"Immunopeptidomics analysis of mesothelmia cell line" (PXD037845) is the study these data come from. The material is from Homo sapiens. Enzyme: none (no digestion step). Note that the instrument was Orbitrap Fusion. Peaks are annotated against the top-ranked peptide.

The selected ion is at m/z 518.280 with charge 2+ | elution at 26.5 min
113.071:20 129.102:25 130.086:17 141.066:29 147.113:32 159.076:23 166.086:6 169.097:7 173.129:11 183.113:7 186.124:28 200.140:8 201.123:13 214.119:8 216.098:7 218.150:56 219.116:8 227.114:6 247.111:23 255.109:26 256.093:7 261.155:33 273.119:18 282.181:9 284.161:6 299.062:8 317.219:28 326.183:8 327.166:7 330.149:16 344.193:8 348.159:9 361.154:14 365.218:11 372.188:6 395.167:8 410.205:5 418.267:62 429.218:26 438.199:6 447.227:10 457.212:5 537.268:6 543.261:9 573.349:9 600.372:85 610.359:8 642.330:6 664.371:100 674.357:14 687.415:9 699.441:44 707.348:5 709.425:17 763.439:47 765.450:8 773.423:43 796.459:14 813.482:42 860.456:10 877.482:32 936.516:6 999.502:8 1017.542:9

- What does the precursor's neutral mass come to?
  (m/z − 1.00728) × 2 = 1034.545 Da.

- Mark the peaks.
  y1+ +K (147.113), y2+ +A (218.150), y3+ +V (317.219), y4+ +T (418.267), y6+ +M(ox)V (664.371), y7+ +V (763.439), y8+ +N (877.482), b2+ +GT (159.076), b3+ +N (273.119), b4+ +V (372.188), y1-H2O+ (129.102), y1-NH3+ (130.086), y2-H2O+ (200.140), y2-NH3+ (201.123), y6-CH4SO+ (600.372), y7-CH4SO+ (699.441), y8-CH4SO+ (813.482), y8-NH3+ (860.456), b2-H2O+ (141.066), b3-H2O+ (255.109), b3-NH3+ (256.093), a4+ (344.193), internal NV-CO (186.124), internal NV (214.119), internal TN (216.098), internal VM(ox)-CO (219.116), internal VM(ox) (247.111), internal M(ox)VT-H2O (330.149), internal M(ox)VT (348.159), internal NVM(ox) (361.154), internal VM(ox)VT (447.227)

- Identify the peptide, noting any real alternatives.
  GTNVM(ox)VTVAK (confidence 0.99)

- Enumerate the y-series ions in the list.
  y1, y2, y3, y4, y6, y7 and y8.

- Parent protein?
  Signal peptide peptidase (HM13, Q8TCT9), residues 225 to 234.

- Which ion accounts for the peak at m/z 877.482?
  The peak at m/z 877.482 is the ion y8+, which here means the last 8 residues (NVMVTVAK), charge 1+.